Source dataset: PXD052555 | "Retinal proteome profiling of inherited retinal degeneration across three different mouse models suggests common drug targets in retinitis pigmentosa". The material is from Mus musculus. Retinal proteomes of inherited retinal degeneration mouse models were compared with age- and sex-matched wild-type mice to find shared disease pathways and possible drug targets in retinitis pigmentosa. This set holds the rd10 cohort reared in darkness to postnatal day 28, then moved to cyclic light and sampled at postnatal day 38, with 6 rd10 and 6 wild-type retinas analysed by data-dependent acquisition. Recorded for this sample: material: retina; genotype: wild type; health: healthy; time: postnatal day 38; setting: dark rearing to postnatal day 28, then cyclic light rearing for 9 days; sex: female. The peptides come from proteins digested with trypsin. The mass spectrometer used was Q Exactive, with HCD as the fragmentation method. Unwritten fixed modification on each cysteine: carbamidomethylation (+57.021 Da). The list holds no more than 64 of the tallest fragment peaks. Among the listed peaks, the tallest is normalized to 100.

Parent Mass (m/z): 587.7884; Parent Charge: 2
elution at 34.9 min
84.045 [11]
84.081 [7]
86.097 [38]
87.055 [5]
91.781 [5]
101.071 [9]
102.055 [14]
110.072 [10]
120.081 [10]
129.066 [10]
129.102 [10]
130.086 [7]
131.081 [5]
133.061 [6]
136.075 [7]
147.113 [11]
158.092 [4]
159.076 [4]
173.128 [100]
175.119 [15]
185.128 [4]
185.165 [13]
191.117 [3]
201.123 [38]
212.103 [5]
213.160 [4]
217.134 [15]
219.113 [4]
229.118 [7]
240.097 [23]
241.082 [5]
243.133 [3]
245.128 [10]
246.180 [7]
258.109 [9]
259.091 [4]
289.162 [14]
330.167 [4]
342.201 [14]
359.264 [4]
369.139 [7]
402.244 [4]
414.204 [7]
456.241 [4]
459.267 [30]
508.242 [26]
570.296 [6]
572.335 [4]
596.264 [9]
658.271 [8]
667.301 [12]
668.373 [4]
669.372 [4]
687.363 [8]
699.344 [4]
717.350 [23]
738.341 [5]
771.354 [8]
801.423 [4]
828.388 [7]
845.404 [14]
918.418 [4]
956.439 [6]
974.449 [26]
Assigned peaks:
175.119: y(1)
289.162: y(2)
402.244: y(3)
459.267: y(4)
717.350: y(6)
845.404: y(7)
974.449: y(8)
201.123: b(2)
330.167: b(3)
158.092: y(1)-NH3
570.296: y(5)-H2O
699.344: y(6)-H2O
828.388: y(7)-NH3
414.204: y(7)-H2O^2
956.439: y(8)-H2O
173.128: a(2)
240.097: int(EQ-H2O)
241.082: int(EE-H2O)
243.133: int(IE)
258.109: int(EQ)
259.091: int(EE)
84.045: Imm-E-H2O
86.097: Imm-L/I
87.055: Imm-N
101.071: Imm-Q
102.055: Imm-E
Likeliest peptide: SIEQEEGLNR
Est. probability: 0.99
Mods: none
Calculated monoisotopic mass: 1173.5626 Da
Error: -0.3 ppm
Bond coverage: 7 of 9
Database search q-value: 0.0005
Specificity: one end was not made by the enzyme
Residues whose order the peaks leave open: S1-I2